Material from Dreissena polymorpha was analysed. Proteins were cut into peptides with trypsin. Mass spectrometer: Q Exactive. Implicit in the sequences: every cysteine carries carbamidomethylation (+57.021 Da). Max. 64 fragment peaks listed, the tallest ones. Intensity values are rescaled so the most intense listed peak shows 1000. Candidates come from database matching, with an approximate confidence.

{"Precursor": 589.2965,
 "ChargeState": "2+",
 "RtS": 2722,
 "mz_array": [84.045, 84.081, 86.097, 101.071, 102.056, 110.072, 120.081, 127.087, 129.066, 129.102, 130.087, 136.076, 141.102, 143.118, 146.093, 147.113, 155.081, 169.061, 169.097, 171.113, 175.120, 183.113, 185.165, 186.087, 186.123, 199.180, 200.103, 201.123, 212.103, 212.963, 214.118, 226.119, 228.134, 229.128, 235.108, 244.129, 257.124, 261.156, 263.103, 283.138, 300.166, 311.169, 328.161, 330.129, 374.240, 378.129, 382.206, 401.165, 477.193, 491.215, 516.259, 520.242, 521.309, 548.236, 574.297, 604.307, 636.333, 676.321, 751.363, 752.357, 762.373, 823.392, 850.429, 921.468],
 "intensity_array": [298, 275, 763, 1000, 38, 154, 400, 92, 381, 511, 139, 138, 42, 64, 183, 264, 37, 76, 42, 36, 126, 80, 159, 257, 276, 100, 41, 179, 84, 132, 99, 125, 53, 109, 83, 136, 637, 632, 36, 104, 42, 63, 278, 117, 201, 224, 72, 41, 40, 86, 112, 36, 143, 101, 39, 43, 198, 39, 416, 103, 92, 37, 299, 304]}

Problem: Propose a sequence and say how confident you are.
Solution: AGQAVDDFINK (99%)

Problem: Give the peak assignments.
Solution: 147.113 [y1], 261.156 [y2], 374.240 [y3], 521.309 [y4], 636.333 [y5], 751.363 [y6], 850.429 [y7], 921.468 [y8], 129.066 [b2], 257.124 [b3], 328.161 [b4], 129.102 [y1-H2O], 130.087 [y1-NH3], 244.129 [y2-NH3], 516.259 [y9-H2O(2+)], 101.071 [a2], 229.128 [a3], 300.166 [a4], 143.118 [internal-AV-CO], 171.113 [internal-AV], 186.087 [internal-GQ], 200.103 [internal-QA], 228.134 [internal-IN], 235.108 [internal-DF-CO], 263.103 [internal-DF], 330.129 [internal-VDD], 378.129 [internal-DDF], 401.165 [internal-AVDD], 491.215 [internal-DDFI], 84.045 [immonium Q-NH3], 84.081 [immonium K-NH3], 86.097 [immonium L/I], 120.081 [immonium F]